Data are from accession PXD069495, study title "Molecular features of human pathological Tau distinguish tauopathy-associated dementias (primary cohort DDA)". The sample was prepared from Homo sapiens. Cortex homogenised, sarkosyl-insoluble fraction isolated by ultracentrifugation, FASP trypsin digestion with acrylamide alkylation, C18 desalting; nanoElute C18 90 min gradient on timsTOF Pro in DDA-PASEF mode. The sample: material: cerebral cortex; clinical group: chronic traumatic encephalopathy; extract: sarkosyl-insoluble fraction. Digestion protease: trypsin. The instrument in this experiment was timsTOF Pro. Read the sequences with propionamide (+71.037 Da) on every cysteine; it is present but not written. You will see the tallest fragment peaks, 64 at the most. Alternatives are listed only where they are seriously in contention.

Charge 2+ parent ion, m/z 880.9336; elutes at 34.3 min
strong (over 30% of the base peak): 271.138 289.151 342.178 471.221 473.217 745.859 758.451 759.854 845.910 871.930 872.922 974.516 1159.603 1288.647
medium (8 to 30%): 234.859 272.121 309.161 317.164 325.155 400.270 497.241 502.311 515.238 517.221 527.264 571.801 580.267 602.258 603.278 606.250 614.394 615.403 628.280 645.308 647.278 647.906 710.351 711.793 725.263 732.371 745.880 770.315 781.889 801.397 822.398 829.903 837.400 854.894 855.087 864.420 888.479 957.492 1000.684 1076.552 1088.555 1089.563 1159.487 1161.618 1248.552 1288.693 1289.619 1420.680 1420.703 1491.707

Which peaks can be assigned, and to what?
400.270 = y3+ +RPK | 614.394 = y5+ +LT | 758.451 = y7+ +GS | 974.516 = y9+ +SE | 1088.555 = y10+ +N | 1159.603 = y11+ +A | 1288.647 = y12+ +E | 710.351 = y13++ +M | 745.859 = y14++ +A | 271.138 = b3+ +AQA | 342.178 = b4+ +A | 473.217 = b5+ +M | 602.258 = b6+ +E | 957.492 = y9-NH3+ | 571.801 = y11-NH3++ | 325.155 = b4-NH3+ | 770.315 = b8-NH3+ | 871.930 = parent-H2O++

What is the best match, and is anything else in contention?
AQAAMEANSEGSLTRPK (firm, 99%)

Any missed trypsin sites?
None present.

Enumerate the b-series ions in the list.
b3, b4, b5 and b6.